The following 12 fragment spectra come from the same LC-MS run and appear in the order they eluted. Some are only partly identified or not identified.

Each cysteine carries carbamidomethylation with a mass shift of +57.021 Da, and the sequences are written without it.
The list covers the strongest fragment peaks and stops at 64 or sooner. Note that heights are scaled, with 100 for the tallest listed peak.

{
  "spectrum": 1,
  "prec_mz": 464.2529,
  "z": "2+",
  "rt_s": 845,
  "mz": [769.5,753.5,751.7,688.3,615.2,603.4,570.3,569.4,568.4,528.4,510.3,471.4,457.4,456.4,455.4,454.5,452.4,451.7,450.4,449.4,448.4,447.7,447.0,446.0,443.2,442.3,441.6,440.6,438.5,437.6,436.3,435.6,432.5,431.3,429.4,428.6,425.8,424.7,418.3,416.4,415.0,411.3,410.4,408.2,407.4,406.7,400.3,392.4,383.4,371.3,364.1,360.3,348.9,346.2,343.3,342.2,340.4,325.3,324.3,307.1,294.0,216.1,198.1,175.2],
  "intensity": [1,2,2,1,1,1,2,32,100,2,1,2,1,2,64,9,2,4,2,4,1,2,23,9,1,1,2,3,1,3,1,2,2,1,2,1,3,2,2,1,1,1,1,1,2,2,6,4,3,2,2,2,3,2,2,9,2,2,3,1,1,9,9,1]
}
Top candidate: unassigned
Precursor neutral mass: 926.491 Da

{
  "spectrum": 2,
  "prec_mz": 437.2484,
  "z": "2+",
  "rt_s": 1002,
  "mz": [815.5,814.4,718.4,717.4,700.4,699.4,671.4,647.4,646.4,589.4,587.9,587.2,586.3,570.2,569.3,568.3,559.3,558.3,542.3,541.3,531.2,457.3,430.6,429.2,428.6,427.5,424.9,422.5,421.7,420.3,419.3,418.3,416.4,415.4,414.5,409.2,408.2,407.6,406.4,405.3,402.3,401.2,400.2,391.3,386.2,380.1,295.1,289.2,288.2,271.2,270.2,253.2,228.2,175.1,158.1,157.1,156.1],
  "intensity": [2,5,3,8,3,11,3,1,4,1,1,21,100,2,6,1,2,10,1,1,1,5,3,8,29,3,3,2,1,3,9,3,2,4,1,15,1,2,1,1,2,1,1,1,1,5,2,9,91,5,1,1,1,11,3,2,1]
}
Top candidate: RAGTAELR [95%]
Precursor neutral mass: 872.482 Da
Matched peaks:
157.1 → y1-H2O
158.1 → y1-NH3
175.1 → y1
271.2 → y2-NH3
288.2 → y2
295.1 → y5++
428.6 → parent-H2O++
457.3 → b5
558.3 → a6
569.3 → b6-NH3
570.2 → b6-NH3 iso1
586.3 → b6
587.2 → b6 iso1
646.4 → y6
647.4 → y6 iso1
671.4 → a7
699.4 → b7
717.4 → y7
718.4 → y7 iso1

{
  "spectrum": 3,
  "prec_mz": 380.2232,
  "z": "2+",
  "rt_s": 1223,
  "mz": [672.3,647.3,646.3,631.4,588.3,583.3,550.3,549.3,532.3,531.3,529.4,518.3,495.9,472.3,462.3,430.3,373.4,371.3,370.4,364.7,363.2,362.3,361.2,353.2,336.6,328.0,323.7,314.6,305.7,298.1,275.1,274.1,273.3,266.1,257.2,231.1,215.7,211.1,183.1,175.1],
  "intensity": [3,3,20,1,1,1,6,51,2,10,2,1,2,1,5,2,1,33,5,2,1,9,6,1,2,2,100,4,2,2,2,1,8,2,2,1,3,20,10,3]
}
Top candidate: LPSTSVR [98%]
Precursor neutral mass: 758.432 Da
Matched peaks:
175.1 → y1
183.1 → a2
211.1 → b2
257.2 → y2-NH3
266.1 → y5-H2O++
314.6 → y6-H2O++
323.7 → y6++
361.2 → y3
371.3 → parent-H2O++
462.3 → y4
531.3 → y5-H2O
549.3 → y5
550.3 → y5 iso1
646.3 → y6
647.3 → y6 iso1

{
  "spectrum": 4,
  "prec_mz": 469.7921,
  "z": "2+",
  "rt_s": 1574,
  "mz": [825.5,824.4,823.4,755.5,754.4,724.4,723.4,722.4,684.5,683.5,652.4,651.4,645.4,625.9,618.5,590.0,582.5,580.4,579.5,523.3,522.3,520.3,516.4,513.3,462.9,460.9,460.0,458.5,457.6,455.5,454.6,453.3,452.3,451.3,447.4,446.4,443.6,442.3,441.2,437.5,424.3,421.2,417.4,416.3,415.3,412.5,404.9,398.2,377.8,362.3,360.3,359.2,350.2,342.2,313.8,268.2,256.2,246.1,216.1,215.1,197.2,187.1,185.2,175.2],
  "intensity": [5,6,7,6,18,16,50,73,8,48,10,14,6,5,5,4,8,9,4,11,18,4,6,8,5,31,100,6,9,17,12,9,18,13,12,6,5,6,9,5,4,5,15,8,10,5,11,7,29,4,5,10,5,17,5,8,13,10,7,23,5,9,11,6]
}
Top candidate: IAAPVALQR [85%]; or something unlisted [15%]
Precursor neutral mass: 937.570 Da
Matched peaks:
175.2 → y1
185.2 → b2
256.2 → b3
342.2 → y6++
377.8 → y7++
398.2 → y3-H2O
416.3 → y3
424.3 → a5
452.3 → b5
683.5 → y6
684.5 → y6 iso1
754.4 → y7
755.5 → y7 iso1

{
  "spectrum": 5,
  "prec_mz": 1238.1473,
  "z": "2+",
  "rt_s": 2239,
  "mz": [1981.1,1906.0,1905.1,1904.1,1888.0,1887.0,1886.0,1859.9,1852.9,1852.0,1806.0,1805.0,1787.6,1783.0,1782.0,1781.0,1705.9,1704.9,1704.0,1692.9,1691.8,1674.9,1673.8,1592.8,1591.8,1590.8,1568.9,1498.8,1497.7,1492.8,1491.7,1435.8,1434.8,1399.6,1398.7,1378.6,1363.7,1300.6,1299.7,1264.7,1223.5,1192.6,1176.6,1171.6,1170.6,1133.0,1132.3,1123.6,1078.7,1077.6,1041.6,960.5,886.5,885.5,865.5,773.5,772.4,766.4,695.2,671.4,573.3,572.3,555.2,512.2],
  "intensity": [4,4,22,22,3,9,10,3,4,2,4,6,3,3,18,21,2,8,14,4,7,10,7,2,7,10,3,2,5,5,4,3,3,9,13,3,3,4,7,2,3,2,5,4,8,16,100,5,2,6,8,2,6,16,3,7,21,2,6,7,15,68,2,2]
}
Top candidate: unknown
Precursor neutral mass: 2474.280 Da

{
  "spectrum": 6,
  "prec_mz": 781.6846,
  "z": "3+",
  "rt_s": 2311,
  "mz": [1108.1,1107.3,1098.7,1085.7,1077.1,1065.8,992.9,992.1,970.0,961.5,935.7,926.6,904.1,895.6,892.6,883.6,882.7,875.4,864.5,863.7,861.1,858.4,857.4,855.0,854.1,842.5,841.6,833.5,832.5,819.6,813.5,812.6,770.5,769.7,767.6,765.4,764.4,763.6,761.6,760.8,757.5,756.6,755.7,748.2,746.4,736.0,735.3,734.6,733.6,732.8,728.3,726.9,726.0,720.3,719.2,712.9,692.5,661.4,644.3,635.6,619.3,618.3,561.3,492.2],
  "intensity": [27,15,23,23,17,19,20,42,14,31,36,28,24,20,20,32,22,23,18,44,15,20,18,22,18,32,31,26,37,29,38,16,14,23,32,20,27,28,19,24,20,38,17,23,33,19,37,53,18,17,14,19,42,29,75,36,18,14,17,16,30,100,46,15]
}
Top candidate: unidentified
Precursor neutral mass: 2342.032 Da

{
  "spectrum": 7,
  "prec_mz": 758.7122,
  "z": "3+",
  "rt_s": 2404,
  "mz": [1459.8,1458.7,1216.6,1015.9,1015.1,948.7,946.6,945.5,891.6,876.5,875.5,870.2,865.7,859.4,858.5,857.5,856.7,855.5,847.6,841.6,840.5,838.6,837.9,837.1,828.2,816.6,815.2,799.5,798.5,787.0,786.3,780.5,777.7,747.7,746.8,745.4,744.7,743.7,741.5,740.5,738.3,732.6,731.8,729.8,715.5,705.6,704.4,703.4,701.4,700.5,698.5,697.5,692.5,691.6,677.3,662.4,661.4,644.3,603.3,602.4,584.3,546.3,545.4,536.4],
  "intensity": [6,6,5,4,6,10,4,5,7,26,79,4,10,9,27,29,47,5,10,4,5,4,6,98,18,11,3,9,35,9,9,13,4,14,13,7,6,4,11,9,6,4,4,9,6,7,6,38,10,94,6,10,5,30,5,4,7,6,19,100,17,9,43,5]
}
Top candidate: AAAFNWTIPEDIELTGPMAAR [90%]
Precursor neutral mass: 2273.115 Da
Matched peaks:
545.4 → y5
546.3 → y5 iso1
584.3 → y6-H2O
602.4 → y6
603.3 → y6 iso1
644.3 → b6-NH3
661.4 → b6
691.6 → y13-H2O++
700.5 → y13++
703.4 → y7
704.4 → y7 iso1
729.8 → b13++
745.4 → b7-NH3
786.3 → b14++
798.5 → y8-H2O or y15-H2O++
816.6 → y8
828.2 → b15-H2O++
837.1 → b15++
856.7 → b16-H2O++
865.7 → b16++
875.5 → b8
876.5 → b8 iso1
891.6 → y16-H2O++
945.5 → y9
946.6 → y9 iso1
948.7 → y17-H2O++
1015.1 → b19++
1216.6 → b11
1458.7 → b13
1459.8 → b13 iso1

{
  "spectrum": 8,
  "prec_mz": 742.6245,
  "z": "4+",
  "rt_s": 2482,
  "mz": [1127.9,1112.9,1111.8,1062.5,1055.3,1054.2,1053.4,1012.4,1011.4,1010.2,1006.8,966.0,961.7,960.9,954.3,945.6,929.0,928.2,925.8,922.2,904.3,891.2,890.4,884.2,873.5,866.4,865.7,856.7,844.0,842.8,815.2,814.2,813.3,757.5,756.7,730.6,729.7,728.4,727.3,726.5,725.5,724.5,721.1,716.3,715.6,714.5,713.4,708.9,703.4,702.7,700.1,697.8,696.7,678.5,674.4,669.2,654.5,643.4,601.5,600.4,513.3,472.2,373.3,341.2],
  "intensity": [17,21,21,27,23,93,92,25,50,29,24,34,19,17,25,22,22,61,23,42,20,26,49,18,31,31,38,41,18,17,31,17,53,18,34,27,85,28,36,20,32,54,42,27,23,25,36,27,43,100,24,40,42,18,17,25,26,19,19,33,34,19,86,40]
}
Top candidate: unassigned
Precursor neutral mass: 2966.469 Da

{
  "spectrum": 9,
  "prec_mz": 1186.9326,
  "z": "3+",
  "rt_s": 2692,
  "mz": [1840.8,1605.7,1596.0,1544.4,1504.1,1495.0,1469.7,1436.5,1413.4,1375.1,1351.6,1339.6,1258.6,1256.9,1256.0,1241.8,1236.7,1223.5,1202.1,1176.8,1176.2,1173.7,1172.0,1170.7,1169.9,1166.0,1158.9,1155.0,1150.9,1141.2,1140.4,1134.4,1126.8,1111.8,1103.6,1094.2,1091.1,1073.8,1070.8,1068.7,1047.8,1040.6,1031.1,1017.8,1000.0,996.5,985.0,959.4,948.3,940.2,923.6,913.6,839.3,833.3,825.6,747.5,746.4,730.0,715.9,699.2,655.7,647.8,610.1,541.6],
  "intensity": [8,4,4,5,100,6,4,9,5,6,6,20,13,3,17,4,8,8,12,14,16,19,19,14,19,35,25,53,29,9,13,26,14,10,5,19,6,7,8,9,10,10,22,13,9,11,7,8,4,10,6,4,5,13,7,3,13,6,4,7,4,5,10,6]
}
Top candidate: not identified
Precursor neutral mass: 3557.776 Da

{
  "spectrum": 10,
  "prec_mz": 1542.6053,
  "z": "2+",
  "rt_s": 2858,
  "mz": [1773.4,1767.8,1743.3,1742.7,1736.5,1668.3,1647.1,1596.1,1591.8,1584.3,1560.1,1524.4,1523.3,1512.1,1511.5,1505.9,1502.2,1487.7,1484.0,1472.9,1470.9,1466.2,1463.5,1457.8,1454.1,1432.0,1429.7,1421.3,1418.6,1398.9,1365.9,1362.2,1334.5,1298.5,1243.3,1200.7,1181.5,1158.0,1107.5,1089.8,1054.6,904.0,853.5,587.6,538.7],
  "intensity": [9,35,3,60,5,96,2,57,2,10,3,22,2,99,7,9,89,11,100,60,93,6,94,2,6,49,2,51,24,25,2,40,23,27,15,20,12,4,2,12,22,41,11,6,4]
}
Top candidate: unknown
Precursor neutral mass: 3083.196 Da

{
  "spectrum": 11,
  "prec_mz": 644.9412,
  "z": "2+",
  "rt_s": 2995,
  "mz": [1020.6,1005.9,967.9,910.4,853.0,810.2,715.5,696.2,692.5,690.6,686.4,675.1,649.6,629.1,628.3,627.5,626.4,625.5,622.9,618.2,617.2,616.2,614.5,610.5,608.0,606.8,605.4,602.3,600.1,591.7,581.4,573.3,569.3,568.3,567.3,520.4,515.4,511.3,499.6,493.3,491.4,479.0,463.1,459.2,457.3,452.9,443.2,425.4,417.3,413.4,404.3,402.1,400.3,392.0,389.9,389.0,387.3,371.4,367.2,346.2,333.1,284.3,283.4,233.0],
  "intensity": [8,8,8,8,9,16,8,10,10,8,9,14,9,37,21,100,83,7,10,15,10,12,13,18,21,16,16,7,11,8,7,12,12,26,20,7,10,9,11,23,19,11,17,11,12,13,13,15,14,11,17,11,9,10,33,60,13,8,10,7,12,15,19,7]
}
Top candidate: not identified
Precursor neutral mass: 1287.868 Da

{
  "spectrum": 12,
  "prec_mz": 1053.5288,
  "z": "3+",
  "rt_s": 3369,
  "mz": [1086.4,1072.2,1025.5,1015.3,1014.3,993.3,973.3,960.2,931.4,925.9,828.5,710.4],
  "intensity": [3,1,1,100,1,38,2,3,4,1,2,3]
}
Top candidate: unassigned
Precursor neutral mass: 3157.565 Da

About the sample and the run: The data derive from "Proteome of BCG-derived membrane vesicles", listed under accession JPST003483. Taxonomy: Mycobacterium tuberculosis variant bovis BCG. The proteomes of membrane vesicles (extracellular vesicles) from Mycobacterium bovis BCG were compared between two culture conditions: static culture in Sauton's medium, used for vaccine production, and planktonic culture in Mueller-Hinton II broth. Two samples came from each condition. Recorded for this sample: strain: BCG; material: membrane vesicles; extract: SDS-PAGE in-gel tryptic digest. Proteins were digested with trypsin. Acquisition was done on LTQ Orbitrap Velos Pro. Low-resolution MS/MS; allow 0.5 m/z on fragment masses.